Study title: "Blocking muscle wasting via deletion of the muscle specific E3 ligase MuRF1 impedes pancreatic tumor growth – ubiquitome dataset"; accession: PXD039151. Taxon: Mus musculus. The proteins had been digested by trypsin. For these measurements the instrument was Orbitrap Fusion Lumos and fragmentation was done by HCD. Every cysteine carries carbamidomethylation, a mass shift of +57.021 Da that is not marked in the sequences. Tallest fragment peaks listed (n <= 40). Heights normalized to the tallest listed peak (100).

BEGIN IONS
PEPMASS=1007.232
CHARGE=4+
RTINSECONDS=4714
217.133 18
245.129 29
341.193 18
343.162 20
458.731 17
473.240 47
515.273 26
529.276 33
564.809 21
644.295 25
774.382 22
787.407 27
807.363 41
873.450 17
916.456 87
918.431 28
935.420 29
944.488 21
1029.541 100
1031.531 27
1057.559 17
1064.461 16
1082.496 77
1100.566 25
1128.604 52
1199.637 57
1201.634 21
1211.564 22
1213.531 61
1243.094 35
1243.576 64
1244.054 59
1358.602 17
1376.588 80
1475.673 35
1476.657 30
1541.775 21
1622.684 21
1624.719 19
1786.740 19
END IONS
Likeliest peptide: AAICSGKVEIVAINDPFIDLNYM(ox)VYMFQYDSTHGK (0.99)
Modified residues: oxidation on M23 | Molecular formula: C181H273N43O55S3 | Monoisotopic mass: 4024.9049 Da | Bonds covered: 17 of 34
Assignments:
ion	m/z
y3	341.193
y5	529.276
y6	644.295
y7	807.363
y8	935.420
y9	1082.496
y10	1213.531
y11	1376.588
y12	1475.673
y13	1622.684
y17^2	1064.461
b8	787.407
b9	916.456
b9^2	458.731
b10	1029.541
b10^2	515.273
b11	1128.604
b11^2	564.809
b12	1199.637
b15	1541.775
y11-H2O	1358.602
int(PF-CO)	217.133
int(PF)	245.129
int(IND)	343.162
int(DPFI)	473.240